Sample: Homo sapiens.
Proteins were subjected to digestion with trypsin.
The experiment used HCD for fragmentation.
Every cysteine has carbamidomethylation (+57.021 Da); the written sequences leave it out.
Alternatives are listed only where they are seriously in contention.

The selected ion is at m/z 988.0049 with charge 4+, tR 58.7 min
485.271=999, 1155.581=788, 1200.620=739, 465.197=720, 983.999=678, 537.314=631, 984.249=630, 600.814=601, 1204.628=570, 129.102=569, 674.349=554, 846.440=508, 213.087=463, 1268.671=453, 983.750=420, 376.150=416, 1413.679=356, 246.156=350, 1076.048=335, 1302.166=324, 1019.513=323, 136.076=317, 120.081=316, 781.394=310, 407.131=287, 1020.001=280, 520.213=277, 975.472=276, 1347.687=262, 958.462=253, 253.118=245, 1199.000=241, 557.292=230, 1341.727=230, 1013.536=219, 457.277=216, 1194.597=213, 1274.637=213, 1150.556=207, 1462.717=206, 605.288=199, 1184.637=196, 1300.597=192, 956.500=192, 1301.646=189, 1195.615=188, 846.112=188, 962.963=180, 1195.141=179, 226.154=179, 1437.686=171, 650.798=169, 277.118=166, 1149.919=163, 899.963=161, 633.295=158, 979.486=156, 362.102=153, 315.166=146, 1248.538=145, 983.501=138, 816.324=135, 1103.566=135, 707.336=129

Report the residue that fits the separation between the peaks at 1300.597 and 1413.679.
It works out to 113.082, which fits leucine or isoleucine (L/I) (residue mass 113.084).

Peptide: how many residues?
The peptide has 35 residues.

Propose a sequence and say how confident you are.
KGEGLPNFDNNNIKGSLIITFDVDFPKEQLTEEAR
Est. probability: 99%

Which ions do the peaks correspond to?
246.156 -> y2 | 605.288 -> y5 | 846.440 -> y7 | 975.472 -> y8 | 1103.566 -> y9 | 1200.620 -> y10 | 600.814 -> y10 2+ | 1347.687 -> y11 | 674.349 -> y11 2+ | 1462.717 -> y12 | 781.394 -> y13 2+ | 962.963 -> y16 2+ | 1019.513 -> y17 2+ | 1076.048 -> y18 2+ | 1204.628 -> y21 2+ | 1268.671 -> y22 2+ | 846.112 -> y22 3+ | 1155.581 -> y30 3+ | 315.166 -> b3 | 485.271 -> b5 | 958.462 -> b9 | 1300.597 -> b12 | 650.798 -> b12 2+ | 1413.679 -> b13 | 707.336 -> b13 2+ | 899.963 -> b17 2+ | 956.500 -> b18 2+ | 1301.646 -> b24 2+ | 1195.615 -> y21-H2O 2+ | 457.277 -> a5 | 983.501 -> parent-H2O 4+ | 983.750 -> parent-NH3 4+ | 226.154 -> internal PK | 120.081 -> imm F | 983.999 -> parent-NH3 4+ iso1 | 984.249 -> parent-NH3 4+ iso2

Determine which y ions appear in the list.
y2, y5, y7, y8, y9, y10, y11, y12, y13, y16, y17, y18, y21, y22 and y30.

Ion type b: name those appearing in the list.
b3, b5, b9, b12, b13, b17, b18 and b24.

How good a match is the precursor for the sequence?
Calculation gives m/z 988.0049, hence an error of 0.0 ppm.

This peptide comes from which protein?
DnaJ homolog subfamily B member 11 (DNAJB11, Q9UBS4), residues 302 to 336.